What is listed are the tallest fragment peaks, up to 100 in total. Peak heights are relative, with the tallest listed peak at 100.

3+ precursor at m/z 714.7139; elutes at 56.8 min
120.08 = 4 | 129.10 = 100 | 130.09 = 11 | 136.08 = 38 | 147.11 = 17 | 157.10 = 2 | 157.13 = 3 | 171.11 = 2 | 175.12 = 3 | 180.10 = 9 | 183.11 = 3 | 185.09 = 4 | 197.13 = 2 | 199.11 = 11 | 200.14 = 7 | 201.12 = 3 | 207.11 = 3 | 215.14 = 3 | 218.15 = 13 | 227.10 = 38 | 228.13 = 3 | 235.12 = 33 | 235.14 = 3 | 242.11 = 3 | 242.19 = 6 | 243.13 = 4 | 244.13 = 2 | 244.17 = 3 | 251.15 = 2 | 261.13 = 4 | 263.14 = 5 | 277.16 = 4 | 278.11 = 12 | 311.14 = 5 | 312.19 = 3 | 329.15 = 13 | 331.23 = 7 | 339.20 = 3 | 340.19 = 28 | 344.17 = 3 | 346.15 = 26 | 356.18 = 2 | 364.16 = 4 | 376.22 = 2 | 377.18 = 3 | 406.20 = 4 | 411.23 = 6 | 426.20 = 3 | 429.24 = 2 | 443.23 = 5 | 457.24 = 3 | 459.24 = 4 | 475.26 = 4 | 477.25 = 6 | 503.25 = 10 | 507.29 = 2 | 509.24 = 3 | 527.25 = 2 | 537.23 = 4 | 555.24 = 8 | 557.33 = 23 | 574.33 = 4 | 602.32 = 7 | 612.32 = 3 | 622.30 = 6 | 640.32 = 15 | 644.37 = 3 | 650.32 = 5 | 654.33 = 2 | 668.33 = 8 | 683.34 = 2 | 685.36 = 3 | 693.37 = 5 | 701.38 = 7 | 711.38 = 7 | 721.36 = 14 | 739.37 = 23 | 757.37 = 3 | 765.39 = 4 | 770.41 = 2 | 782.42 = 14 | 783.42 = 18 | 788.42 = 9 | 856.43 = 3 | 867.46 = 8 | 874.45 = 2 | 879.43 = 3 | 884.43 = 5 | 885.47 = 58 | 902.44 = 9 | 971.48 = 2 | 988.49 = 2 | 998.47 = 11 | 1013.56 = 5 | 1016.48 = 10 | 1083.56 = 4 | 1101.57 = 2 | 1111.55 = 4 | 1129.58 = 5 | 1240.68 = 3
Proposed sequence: HPEIYVYNLKPSGSPELAK 0.99
PTMs: none
Precursor error: +1.9 ppm
Cleavages seen: 15 of 18
Protein match: Long-chain-fatty-acid--CoA ligase, putative (TDE_0942, Q73P57)
Location: 159-177
Organism: Treponema denticola
Measured neutral mass: 2141.120 Da
Stretches of unproven order: H1-P2, Y5-V6, P15-E16
Annotation:
y1-H2O: 129.10
y1-NH3: 130.09
immonium Y: 136.08
y1: 147.11
int. PS-CO: 157.10
int. PS: 185.09
int. PE-CO: 199.11
y2-H2O: 200.14
y2-NH3: 201.12
int. EI-CO: 215.14
y2: 218.15
int. PE: 227.10
b2: 235.12
int. YV-CO: 235.14
int. PSG: 242.11
int. LK: 242.19
int. EI: 243.13
int. YV: 263.14
int. IY: 277.16
int. YN: 278.11
int. PSGS: 329.15
y3: 331.23
int. PEI: 340.19
b3-H2O: 346.15
b3: 364.16
int. IYV: 376.22
int. VYN: 377.18
int. EIY: 406.20
int. PELA: 411.23
int. PSGSP: 426.20
y9(2+): 443.23
b4-H2O: 459.24
b4: 477.25
int. PEIY: 503.25
y10(2+): 507.29
int. PSGSPE: 555.24
y5: 557.33
int. PEIYV: 602.32
b5-H2O: 622.30
y6: 644.37
y13-H2O(2+): 693.37
y7: 701.38
b6: 739.37
y8-H2O: 770.41
y8: 788.42
y9-H2O: 867.46
a7: 874.45
b7-H2O: 884.43
y9: 885.47
b7: 902.44
a8: 988.49
b8-H2O: 998.47
y10: 1013.56
b8: 1016.48
a9: 1101.57
b9-H2O: 1111.55
b9: 1129.58
y12: 1240.68

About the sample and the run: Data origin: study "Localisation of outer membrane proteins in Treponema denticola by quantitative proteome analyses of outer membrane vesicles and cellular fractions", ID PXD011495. In terms of species, the sample is from Treponema denticola ATCC 35405. The sample: strain: ATCC 35405. Digested with trypsin. Spectra were acquired by HCD fragmentation; the instrument was Q Exactive.